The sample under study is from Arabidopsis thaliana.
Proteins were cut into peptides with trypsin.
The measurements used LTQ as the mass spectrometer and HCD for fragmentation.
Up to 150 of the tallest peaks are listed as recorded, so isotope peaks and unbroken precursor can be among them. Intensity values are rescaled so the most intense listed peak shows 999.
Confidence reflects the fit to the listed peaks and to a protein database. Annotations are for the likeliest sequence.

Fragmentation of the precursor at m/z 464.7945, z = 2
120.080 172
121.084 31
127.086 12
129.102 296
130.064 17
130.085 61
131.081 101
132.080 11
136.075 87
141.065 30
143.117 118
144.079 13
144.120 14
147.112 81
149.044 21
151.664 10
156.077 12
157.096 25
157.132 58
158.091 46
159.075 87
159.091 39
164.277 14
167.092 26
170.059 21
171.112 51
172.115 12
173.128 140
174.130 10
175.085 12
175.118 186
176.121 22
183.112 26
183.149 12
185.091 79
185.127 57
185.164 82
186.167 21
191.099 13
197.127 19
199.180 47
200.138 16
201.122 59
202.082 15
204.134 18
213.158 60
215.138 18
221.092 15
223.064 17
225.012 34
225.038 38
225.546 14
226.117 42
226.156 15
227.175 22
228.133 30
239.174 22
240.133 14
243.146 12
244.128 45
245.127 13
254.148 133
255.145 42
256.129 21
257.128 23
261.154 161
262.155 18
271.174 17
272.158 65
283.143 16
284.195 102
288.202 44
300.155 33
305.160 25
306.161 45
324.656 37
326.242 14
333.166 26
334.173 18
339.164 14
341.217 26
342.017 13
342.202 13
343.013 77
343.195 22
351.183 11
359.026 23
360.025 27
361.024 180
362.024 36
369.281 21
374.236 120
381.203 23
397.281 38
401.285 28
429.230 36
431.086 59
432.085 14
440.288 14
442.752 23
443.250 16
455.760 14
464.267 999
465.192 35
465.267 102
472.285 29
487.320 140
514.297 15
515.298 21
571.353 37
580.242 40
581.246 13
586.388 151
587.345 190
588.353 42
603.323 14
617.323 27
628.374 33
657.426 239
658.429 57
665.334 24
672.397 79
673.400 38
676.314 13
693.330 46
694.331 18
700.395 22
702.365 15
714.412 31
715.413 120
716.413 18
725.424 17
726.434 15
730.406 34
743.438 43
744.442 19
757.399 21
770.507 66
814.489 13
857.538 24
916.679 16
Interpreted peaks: 129.102 = y1-H2O; 130.085 = y1-NH3; 131.081 = a2; 141.065 = b2-H2O; 147.112 = y1; 159.075 = b2; 244.128 = y2-NH3; 254.148 = b3-H2O; 261.154 = y2; 262.155 = y2 iso1; 272.158 = b3; 284.195 = LAV internal; 326.242 = VLL internal; 341.217 = LLN internal; 343.195 = b4; 374.236 = y3; 397.281 = LAVL internal; 487.320 = y4; 586.388 = y5; 657.426 = y6; 658.429 = y6 iso1; 770.507 = y7; 857.538 = y8
Best candidate: ASLAVLLNK [99%]
Modifications: none
Calculated monoisotopic mass: 927.5753 Da
Precursor mass error: -0.9 ppm
Matched intensity: 29%
Bonds covered: 8 of 8
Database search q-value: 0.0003
Neutral mass: 927.574 Da
Order not shown by the fragments: none